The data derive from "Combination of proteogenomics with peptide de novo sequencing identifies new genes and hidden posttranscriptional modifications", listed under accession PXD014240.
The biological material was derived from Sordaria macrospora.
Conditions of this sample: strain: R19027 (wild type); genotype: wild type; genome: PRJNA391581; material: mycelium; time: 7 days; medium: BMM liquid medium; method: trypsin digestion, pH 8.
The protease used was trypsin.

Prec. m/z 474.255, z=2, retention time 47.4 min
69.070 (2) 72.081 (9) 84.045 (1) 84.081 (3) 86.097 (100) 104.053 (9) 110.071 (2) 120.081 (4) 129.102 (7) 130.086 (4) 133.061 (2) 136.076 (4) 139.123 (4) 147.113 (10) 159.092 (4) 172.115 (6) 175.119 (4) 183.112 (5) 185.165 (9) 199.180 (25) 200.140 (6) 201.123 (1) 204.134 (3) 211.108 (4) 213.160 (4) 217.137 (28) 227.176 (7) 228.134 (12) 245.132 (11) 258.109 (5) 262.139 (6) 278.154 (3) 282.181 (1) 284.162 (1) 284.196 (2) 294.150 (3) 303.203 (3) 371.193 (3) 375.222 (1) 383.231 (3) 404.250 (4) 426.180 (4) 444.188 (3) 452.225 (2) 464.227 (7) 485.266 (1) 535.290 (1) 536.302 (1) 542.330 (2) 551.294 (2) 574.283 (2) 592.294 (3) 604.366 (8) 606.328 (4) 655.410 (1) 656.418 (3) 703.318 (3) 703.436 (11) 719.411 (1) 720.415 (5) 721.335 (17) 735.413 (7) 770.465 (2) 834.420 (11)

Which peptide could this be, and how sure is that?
{"ILEQWMK": "probable"}

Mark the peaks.
immonium E-18 = 84.045, immonium K-17 = 84.081, immonium L/I = 86.097, immonium M = 104.053, y1-18 = 129.102, y1-17 = 130.086, y1 = 147.113, immonium W = 159.092, a2 = 199.180, b2 = 227.176, int. EQ = 258.109, y2 = 278.154, int. LEQ = 371.193, int. EQW-18 = 426.180, int. EQW = 444.188, y4-18 = 574.283, y4 = 592.294, y5-18 = 703.318, y5 = 721.335, y6 = 834.420
Probable co-eluting peptide: MLVSLTVGK (2+), giving y2 = 204.134, b2 = 245.132, y3 = 303.203, y4 = 404.250, y6 = 604.366, y7 = 703.436